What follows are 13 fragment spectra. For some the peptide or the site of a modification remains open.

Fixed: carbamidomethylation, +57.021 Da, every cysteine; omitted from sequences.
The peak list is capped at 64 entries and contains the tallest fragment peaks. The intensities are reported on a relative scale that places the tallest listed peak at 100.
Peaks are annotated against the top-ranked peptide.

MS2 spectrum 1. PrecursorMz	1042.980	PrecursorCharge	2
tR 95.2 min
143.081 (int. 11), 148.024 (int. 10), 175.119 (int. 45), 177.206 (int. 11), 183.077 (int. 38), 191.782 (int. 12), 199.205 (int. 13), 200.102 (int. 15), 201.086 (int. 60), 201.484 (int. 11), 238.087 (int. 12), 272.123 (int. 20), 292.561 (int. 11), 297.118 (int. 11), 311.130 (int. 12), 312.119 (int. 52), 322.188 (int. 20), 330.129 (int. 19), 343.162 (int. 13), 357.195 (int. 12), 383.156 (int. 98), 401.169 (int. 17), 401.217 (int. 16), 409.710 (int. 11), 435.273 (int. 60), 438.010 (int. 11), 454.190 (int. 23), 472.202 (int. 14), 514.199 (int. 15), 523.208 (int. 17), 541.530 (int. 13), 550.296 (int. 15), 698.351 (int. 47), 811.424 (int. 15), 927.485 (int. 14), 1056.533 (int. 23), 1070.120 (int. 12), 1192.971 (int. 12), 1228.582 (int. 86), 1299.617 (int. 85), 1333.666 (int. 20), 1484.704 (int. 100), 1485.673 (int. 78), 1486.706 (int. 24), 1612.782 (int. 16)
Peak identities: 175.119 (y1), 322.188 (y2), 435.273 (y3), 550.296 (y4), 927.485 (y7), 1056.533 (y8), 1228.582 (y10), 1299.617 (y11), 1484.704 (y13), 201.086 (b2), 330.129 (b3), 401.169 (b4), 472.202 (b5), 183.077 (b2-H2O), 312.119 (b3-H2O), 383.156 (b4-H2O), 454.190 (b5-H2O), 143.081 (int. AA), 200.102 (int. AQ), 272.123 (int. AEA), 343.162 (int. AEAA)
Best hit: EAEAAQGQAGDETYLDIFR at M+1 [0.90]

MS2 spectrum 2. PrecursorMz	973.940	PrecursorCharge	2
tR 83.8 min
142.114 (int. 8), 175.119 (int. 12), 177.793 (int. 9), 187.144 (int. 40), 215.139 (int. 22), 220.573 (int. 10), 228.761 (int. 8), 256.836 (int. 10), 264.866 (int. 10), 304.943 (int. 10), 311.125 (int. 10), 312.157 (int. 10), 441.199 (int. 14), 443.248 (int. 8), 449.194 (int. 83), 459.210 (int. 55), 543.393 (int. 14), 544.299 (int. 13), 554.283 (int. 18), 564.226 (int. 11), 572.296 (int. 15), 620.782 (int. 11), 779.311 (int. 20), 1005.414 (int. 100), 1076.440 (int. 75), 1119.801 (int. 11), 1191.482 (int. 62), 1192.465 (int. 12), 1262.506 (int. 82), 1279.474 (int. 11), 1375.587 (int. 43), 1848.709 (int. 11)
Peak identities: 175.119 (y1), 449.194 (y3), 564.226 (y4), 779.311 (y6), 1005.414 (y8), 1076.440 (y9), 1191.482 (y10), 1262.506 (y11), 1375.587 (y12), 215.139 (b2), 459.210 (b4), 572.296 (b5), 441.199 (b4-H2O), 554.283 (b5-H2O), 187.144 (a2), 544.299 (a5)
Best hit: TLEDILADAPESQN(+0.98)NCR [0.98]

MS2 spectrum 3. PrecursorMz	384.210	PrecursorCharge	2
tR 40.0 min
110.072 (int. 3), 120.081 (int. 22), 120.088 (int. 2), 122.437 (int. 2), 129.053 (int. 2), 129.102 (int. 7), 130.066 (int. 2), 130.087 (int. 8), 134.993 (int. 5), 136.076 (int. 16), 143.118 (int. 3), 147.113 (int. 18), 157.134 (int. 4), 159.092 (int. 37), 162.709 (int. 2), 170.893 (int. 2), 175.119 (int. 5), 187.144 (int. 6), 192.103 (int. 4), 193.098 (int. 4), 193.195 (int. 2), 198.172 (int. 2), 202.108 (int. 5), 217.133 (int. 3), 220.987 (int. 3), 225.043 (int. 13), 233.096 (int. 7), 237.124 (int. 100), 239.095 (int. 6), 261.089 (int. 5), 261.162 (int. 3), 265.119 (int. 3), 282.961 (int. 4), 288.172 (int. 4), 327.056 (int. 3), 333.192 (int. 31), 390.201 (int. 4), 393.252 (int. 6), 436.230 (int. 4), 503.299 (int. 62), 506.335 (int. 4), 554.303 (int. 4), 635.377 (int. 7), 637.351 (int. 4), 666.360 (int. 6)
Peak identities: 147.113 (y1), 333.192 (y2), 503.299 (y4), 666.360 (y5), 265.119 (b2), 129.102 (y1-H2O), 130.087 (y1-NH3), 237.124 (a2), 136.076 (immonium Y), 159.092 (immonium W)
Best hit: TYIGWK [0.90]

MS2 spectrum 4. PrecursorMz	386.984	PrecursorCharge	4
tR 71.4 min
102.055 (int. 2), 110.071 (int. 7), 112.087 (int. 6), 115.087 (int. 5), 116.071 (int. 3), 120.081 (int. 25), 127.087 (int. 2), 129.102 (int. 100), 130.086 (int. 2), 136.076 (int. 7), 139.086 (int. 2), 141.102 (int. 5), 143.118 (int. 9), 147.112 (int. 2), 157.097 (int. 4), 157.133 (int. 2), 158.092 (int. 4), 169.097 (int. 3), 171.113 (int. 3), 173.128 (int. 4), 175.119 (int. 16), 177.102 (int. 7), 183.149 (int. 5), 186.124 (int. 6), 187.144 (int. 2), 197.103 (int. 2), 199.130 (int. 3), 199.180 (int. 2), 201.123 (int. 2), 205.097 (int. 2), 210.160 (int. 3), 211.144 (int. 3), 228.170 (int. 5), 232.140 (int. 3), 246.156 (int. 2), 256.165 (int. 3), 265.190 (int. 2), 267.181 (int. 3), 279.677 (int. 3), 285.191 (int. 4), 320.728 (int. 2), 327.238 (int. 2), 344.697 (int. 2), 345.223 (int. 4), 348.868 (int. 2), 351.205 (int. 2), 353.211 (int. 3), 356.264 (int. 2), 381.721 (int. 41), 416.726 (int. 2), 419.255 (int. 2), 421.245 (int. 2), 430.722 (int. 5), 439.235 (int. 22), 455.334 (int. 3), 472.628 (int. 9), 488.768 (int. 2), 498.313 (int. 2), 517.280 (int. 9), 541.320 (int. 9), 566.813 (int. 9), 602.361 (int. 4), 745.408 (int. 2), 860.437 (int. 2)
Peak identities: 175.119 (y1), 232.140 (y2), 345.223 (y3), 279.677 (y5^2+), 353.211 (y6^2+), 381.721 (y7^2+), 439.235 (y8^2+), 488.768 (y9^2+), 517.280 (y10^2+), 566.813 (y11^2+), 186.124 (b2), 285.191 (b3), 348.868 (b11^3+), 158.092 (y1-NH3), 541.320 (y5-NH3), 344.697 (y6-NH3^2+), 745.408 (y7-NH3), 860.437 (y8-NH3), 430.722 (y8-NH3^2+), 169.097 (b2-NH3), 267.181 (b3-H2O), 129.102 (int. VG-CO), 143.118 (int. IG-CO), 157.097 (int. VG), 171.113 (int. IG), 177.102 (int. GF-CO), 205.097 (int. GF), 228.170 (int. KV), 256.165 (int. VGV), 327.238 (int. VKV), 356.264 (int. KVK), 455.334 (int. KVKV), 112.087 (immonium R-NH3), 120.081 (immonium F)
Best hit: GKVKVGVN(+0.98)GFGRIGR [0.99]

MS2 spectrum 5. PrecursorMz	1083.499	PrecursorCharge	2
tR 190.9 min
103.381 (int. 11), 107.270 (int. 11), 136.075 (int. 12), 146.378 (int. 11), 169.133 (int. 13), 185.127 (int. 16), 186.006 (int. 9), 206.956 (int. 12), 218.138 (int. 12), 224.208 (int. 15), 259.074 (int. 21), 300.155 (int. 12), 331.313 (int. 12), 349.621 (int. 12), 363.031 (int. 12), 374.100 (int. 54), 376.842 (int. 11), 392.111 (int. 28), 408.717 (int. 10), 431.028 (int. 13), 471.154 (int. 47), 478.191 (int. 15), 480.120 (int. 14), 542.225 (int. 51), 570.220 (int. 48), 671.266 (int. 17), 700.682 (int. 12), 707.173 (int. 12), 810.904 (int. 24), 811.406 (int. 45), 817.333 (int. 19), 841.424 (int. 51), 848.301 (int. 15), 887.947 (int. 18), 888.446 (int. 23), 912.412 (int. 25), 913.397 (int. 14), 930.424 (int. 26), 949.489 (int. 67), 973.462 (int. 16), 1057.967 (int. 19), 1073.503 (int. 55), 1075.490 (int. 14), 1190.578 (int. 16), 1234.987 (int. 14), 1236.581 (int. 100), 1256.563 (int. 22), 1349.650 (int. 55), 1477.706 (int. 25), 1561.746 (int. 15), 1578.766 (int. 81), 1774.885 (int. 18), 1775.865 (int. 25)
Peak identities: 841.424 (y7), 1073.503 (y9), 1236.581 (y10), 1349.650 (y11), 1477.706 (y12), 1578.766 (y13), 1774.885 (y15), 887.947 (y15^2+), 392.111 (b3), 817.333 (b7), 930.424 (b8), 1561.746 (y13-NH3), 259.074 (b2-H2O), 374.100 (b3-H2O), 471.154 (b4-H2O), 570.220 (b5-H2O), 671.266 (b6-H2O), 912.412 (b8-H2O), 913.397 (b8-NH3), 1075.490 (b9-H2O), 136.075 (immonium Y), 888.446 (y15^2+ isotope)
Best hit: EM(+15.99)DPVTQLYTMTSTLEYK [0.90]

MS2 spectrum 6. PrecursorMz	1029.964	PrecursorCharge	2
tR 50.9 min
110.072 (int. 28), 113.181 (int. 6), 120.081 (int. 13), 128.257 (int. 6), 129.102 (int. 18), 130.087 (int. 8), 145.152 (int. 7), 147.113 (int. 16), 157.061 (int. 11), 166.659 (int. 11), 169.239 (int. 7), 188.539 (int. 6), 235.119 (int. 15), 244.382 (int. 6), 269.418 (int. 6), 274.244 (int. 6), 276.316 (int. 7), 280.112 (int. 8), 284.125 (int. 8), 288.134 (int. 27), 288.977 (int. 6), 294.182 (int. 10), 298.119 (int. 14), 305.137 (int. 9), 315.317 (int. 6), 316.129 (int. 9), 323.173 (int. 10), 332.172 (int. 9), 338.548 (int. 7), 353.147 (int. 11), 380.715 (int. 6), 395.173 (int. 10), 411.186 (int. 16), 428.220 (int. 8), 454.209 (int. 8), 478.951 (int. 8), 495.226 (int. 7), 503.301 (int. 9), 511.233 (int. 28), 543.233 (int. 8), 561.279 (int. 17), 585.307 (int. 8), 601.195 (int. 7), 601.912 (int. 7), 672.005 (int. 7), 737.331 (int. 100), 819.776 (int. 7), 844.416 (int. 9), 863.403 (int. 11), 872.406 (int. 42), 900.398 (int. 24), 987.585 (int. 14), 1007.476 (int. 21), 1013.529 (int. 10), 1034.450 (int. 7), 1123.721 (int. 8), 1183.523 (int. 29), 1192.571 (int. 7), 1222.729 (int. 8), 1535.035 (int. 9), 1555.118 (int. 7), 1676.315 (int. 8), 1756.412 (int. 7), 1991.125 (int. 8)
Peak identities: 147.113 (y1), 294.182 (y2), 454.209 (y3), 511.233 (y4), 737.331 (y6), 900.398 (y7), 1183.523 (y9), 872.406 (y14^2+), 316.129 (b2), 129.102 (y1-H2O), 130.087 (y1-NH3), 863.403 (y14-H2O^2+), 298.119 (b2-H2O), 395.173 (b3-H2O), 288.134 (a2), 235.119 (int. PH), 284.125 (int. PEG), 332.172 (int. PPH), 561.279 (int. PPHTQ), 110.072 (immonium H), 120.081 (immonium F)
Best hit: EWPPHTQPWYPEGCFK [0.99]

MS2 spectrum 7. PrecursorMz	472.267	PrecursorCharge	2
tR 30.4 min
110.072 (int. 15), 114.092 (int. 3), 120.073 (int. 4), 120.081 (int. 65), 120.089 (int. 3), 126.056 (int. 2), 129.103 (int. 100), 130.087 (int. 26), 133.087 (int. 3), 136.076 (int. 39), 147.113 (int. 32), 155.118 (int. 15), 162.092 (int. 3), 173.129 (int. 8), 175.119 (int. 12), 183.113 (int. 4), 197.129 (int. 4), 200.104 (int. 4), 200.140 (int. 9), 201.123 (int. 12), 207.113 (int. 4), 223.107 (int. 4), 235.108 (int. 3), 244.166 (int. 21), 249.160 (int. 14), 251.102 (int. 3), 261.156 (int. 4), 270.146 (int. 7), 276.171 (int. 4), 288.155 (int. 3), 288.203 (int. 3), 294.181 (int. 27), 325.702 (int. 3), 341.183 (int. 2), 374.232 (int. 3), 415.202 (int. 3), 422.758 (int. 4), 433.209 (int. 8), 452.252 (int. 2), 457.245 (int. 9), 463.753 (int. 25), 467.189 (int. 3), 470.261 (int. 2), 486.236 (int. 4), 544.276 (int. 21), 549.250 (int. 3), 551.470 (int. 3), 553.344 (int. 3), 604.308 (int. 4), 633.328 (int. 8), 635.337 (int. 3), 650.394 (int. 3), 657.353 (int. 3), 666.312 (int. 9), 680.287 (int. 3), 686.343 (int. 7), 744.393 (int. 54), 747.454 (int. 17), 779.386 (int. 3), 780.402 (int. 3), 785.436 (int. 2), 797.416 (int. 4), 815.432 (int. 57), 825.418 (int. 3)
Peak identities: 147.113 (y1), 294.181 (y2), 457.245 (y3), 544.276 (y4), 744.393 (y6), 815.432 (y7), 200.140 (b2), 797.416 (b7), 129.103 (y1-H2O), 130.087 (y1-NH3), 276.171 (y2-H2O), 183.113 (b2-NH3), 270.146 (b3-NH3), 470.261 (b5-NH3), 633.328 (b6-NH3), 463.753 (parent-NH3^2+), 173.129 (int. SI-CO), 201.123 (int. SI), 223.107 (int. SY-CO), 251.102 (int. SY), 288.155 (int. SIS), 120.081 (immonium F), 136.076 (immonium Y)
Best hit: KASISYFK [0.99]

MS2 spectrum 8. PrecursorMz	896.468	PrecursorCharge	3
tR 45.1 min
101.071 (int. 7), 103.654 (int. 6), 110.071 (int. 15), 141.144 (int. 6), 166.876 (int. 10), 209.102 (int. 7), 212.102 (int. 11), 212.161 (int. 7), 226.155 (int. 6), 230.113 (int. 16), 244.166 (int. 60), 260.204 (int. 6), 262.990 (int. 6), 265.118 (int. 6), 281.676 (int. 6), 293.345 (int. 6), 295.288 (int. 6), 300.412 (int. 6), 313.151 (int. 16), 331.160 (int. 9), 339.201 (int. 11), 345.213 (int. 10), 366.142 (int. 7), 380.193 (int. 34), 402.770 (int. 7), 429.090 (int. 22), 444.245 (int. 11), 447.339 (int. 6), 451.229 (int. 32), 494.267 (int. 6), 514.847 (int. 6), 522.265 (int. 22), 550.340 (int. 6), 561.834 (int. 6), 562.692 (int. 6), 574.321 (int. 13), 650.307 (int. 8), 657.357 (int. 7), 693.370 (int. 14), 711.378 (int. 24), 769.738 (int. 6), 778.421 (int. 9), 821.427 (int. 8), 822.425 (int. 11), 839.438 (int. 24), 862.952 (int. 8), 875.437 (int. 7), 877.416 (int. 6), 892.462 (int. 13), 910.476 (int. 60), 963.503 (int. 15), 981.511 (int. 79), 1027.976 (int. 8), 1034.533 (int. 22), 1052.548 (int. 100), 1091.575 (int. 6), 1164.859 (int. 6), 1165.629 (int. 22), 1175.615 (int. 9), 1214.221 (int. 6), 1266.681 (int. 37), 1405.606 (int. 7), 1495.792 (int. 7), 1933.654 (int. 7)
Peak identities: 244.166 (y2), 345.213 (y3), 574.321 (y6), 711.378 (y7), 839.438 (y8), 910.476 (y9), 981.511 (y10), 1052.548 (y11), 1165.629 (y12), 1266.681 (y13), 1495.792 (y15), 862.952 (y18^2+), 380.193 (b3), 451.229 (b4), 522.265 (b5), 693.370 (b6), 821.427 (b7), 892.462 (b8), 963.503 (b9), 1034.533 (b10), 226.155 (y2-H2O), 875.437 (b8-NH3), 209.102 (int. HA), 212.102 (int. TQ-H2O), 230.113 (int. TQ), 313.151 (int. TQT-H2O), 331.160 (int. TQT), 444.245 (int. TQTI), 101.071 (immonium Q), 110.071 (immonium H)
Best hit: LEHAAK(+43.01)QAAASATQTIAAAQHAASTPK [0.99]

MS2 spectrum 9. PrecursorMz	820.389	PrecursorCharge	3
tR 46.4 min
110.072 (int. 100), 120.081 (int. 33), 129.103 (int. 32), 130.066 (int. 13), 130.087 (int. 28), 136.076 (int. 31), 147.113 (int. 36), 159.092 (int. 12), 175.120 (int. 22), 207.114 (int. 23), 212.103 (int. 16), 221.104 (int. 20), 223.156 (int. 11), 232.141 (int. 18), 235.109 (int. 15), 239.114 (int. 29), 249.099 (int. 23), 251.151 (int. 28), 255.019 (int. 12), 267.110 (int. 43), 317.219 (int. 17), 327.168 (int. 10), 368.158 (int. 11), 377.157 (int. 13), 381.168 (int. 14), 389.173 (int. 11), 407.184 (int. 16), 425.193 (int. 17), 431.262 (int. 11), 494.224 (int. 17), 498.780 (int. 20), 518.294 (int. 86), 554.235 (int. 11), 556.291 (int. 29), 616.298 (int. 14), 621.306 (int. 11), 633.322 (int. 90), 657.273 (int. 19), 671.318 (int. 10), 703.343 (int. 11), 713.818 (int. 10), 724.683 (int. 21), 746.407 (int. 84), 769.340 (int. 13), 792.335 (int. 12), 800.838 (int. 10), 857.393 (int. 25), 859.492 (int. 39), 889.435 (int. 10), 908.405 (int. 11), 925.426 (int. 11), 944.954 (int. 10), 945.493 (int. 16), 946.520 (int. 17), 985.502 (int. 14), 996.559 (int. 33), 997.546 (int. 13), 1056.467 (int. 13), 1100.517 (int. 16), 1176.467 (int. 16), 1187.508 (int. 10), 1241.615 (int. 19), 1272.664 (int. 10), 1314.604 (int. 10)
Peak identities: 147.113 (y1), 317.219 (y3), 431.262 (y4), 518.294 (y5), 633.322 (y6), 746.407 (y7), 859.492 (y8), 996.559 (y9), 498.780 (y9^2+), 1272.664 (y11), 889.435 (y16^2+), 724.683 (y19^3+), 425.193 (b3), 554.235 (b4), 925.426 (b8), 1056.467 (b9), 1187.508 (b10), 800.838 (b13^2+), 857.393 (b14^2+), 129.103 (y1-H2O), 130.087 (y1-NH3), 616.298 (y6-NH3), 944.954 (y17-NH3^2+), 407.184 (b3-H2O), 908.405 (b8-NH3), 792.335 (b13-NH3^2+), 221.104 (int. TH-H2O), 223.156 (int. HL-CO), 239.114 (int. TH), 249.099 (int. HE-H2O), 251.151 (int. HL), 267.110 (int. HE), 368.158 (int. THE), 110.072 (immonium H), 120.081 (immonium F), 159.092 (immonium W)
Best hit: WTHEQGSVMMFEHLIN(+0.98)SNGIK [0.95]; WTHEQGSVMMFEHLINSN(+0.98)GIK [0.05]

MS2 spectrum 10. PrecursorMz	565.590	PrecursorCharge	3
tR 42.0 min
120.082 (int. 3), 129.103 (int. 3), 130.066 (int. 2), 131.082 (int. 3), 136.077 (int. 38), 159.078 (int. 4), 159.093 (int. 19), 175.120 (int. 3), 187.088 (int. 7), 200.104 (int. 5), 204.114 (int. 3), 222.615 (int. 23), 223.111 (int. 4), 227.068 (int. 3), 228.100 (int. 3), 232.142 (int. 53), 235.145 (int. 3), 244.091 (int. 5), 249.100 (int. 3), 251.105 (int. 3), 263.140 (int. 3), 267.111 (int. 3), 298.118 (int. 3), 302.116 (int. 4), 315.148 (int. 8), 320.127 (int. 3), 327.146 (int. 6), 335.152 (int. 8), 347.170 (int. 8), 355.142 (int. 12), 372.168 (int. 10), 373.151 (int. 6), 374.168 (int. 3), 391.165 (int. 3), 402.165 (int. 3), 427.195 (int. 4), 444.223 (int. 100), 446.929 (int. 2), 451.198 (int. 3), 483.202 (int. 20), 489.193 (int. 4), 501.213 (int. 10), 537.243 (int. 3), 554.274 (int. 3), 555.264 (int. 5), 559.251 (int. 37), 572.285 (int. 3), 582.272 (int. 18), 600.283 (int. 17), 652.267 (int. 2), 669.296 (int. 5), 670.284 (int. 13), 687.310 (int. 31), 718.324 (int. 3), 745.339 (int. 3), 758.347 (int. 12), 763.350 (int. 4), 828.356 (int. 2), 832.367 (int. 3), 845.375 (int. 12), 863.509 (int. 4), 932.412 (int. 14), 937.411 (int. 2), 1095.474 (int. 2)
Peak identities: 175.120 (y1), 232.142 (y2), 347.170 (y3), 444.223 (y4), 222.615 (y4^2+), 559.251 (y5), 687.310 (y6), 758.347 (y7), 845.375 (y8), 932.412 (y9), 1095.474 (y10), 373.151 (b3), 501.213 (b4), 600.283 (b5), 763.350 (b6), 937.411 (b8), 427.195 (y4-NH3), 669.296 (y6-H2O), 670.284 (y6-NH3), 335.152 (y6-H2O^2+), 828.356 (y8-NH3), 355.142 (b3-H2O), 483.202 (b4-H2O), 582.272 (b5-H2O), 745.339 (b6-H2O), 832.367 (b7-H2O), 159.078 (a2), 572.285 (a5), 200.104 (int. AQ), 223.111 (int. YS-CO), 235.145 (int. VY-CO), 251.105 (int. YS), 263.140 (int. VY), 315.148 (int. WQ), 372.168 (int. GWQ), 374.168 (int. SSAQ), 402.165 (int. SAQD), 136.077 (immonium Y), 159.093 (immonium W)
Best hit: EGWQVYSSAQDPDGR [0.99]

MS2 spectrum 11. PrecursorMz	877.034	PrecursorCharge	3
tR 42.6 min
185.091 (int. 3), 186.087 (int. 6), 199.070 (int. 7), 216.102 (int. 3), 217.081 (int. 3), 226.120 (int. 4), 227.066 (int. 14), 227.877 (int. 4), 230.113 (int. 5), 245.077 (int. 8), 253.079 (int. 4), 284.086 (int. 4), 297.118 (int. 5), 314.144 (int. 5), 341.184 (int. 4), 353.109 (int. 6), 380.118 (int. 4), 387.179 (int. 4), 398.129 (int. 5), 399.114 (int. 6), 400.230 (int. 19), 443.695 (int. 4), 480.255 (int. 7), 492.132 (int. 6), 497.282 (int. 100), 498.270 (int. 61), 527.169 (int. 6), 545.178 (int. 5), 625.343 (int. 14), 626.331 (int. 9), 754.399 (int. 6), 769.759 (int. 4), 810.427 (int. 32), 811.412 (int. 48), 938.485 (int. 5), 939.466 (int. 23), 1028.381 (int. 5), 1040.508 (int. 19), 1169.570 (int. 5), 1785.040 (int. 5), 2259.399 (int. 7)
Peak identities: 400.230 (y3), 497.282 (y4), 625.343 (y5), 810.427 (y7), 939.466 (y8), 1040.508 (y9), 1169.570 (y10), 245.077 (b2), 545.178 (b5), 480.255 (y4-NH3), 227.066 (b2-H2O), 284.086 (b3-H2O), 398.129 (b4-H2O), 399.114 (b4-NH3), 527.169 (b5-H2O), 1028.381 (b9-H2O), 217.081 (a2), 186.087 (int. QG), 226.120 (int. QP), 314.144 (int. GQQ)
Best hit: EDGNEEDKENQGDETQ(+0.98)GQQPPQR [0.40]; EDGNEEDKENQGDETQGQ(+0.98)QPPQR [0.40]; EDGNEEDKENQGDETQGQQ(+0.98)PPQR [0.10]

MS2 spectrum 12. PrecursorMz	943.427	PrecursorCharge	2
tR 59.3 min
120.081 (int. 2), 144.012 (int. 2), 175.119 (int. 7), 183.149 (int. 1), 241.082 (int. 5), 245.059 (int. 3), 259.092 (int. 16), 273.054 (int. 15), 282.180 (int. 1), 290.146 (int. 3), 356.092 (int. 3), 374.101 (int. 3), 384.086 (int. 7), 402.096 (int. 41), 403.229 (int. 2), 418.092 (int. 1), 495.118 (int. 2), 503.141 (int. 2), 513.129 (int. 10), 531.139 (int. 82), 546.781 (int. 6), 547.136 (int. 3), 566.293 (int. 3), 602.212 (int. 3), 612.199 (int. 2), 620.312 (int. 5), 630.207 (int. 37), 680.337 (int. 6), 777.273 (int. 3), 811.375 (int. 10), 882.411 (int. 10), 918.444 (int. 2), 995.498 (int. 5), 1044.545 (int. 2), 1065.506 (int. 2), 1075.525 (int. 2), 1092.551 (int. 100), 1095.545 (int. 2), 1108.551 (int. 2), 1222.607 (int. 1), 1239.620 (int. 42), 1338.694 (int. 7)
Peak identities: 175.119 (y1), 290.146 (y2), 403.229 (y3), 566.293 (y4), 680.337 (y5), 811.375 (y6), 882.411 (y7), 995.498 (y8), 1092.551 (y9), 546.781 (y9^2+), 1239.620 (y10), 620.312 (y10^2+), 1338.694 (y11), 1075.525 (y9-NH3), 241.082 (int. EE-H2O), 259.092 (int. EE), 282.180 (int. PLA), 120.081 (immonium F)
Best hit: CEEEVFPLAMNYLDR [0.99]

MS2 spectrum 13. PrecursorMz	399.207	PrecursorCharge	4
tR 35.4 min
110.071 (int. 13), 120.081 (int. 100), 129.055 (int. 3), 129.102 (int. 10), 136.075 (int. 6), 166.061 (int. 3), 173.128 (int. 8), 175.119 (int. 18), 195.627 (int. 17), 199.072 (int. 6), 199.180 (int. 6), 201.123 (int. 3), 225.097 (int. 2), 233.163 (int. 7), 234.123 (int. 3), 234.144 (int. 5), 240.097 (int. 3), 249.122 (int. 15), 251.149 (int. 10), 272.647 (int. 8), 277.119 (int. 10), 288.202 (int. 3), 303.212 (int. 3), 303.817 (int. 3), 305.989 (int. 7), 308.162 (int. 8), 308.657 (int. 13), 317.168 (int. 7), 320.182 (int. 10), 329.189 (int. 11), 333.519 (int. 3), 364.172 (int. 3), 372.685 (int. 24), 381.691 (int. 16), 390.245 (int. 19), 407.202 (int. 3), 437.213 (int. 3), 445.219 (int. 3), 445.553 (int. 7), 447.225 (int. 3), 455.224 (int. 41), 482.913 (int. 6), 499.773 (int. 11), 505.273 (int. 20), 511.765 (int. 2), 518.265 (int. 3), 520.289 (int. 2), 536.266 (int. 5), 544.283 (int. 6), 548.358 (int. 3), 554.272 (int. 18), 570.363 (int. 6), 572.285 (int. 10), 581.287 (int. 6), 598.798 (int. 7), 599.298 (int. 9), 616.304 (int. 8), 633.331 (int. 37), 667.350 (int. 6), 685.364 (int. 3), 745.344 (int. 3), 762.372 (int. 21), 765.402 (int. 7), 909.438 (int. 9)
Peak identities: 175.119 (y1), 303.212 (y2), 390.245 (y3), 195.627 (y3^2+), 505.273 (y4), 633.331 (y5), 317.168 (y5^2+), 762.372 (y6), 381.691 (y6^2+), 909.438 (y7), 455.224 (y7^2+), 303.817 (y7^3+), 511.765 (y8^2+), 598.798 (y10^2+), 445.219 (y11^3+), 482.913 (y12^3+), 572.285 (b5), 685.364 (b6), 616.304 (y5-NH3), 308.162 (y5-H2O^2+), 308.657 (y5-NH3^2+), 745.344 (y6-NH3), 372.685 (y6-H2O^2+), 234.123 (b4-H2O^2+), 554.272 (b5-H2O), 667.350 (b6-H2O), 536.266 (b9-H2O^2+), 233.163 (a2), 544.283 (a5), 173.128 (int. SI-CO), 201.123 (int. SI), 225.097 (int. HS), 249.122 (int. FE-CO), 251.149 (int. LH), 277.119 (int. FE), 110.071 (immonium H), 120.081 (immonium F), 599.298 (y10^2+ isotope)
Best hit: FLHSSIFEQDSKR [0.99]

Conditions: The biological source of the sample is Homo sapiens. Proteolytic enzyme: trypsin. Method used for fragmentation: HCD.